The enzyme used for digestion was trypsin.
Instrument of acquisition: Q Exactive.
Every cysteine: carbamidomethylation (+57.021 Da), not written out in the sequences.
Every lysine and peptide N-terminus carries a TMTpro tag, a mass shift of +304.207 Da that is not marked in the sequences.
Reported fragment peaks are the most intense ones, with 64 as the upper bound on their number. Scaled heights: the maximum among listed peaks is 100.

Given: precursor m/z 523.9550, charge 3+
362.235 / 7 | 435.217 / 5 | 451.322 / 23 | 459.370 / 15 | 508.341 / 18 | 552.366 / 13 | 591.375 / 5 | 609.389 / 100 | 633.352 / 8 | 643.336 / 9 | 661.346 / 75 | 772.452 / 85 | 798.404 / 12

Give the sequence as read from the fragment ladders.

The precursor at m/z 523.9550, charge 3+, has a neutral mass of 1568.843 Da.

y series, C-terminal end first, starting from the mass of water plus a proton (19.018):
y1 451.322: +432.304 = K(+304.21)
y2 552.366: +101.044 = T
y3 609.389: +57.023 = G
y4 772.452: +163.063 = Y
From: last y ion; to: whole peptide (MH+); difference: 797.40 = a gap, not read here

b ions read from the N-terminal end; the starting point is a proton (1.007):
b1 362.235: +361.228 = G with the terminal +304.21
b 661.346: +299.111 = a gap, not read here
b 798.404: +137.058 = H

Combined: G[299.111]HYGTK. These steps give only the mass of each gap.

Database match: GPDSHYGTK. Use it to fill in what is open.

299.111 Da is PDS, whose residues add up to 299.112.
The peptide's calculated mass is 1568.844 Da.

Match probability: 0.99
Interpreted peaks:
- y3, 609.389
- y4, 772.452
- b4, 661.346
- y1, 451.322
- y2, 552.366
- b5, 798.404
- b4-H2O, 643.336
- a4, 633.352
- b1, 362.235
- y3-H2O, 591.375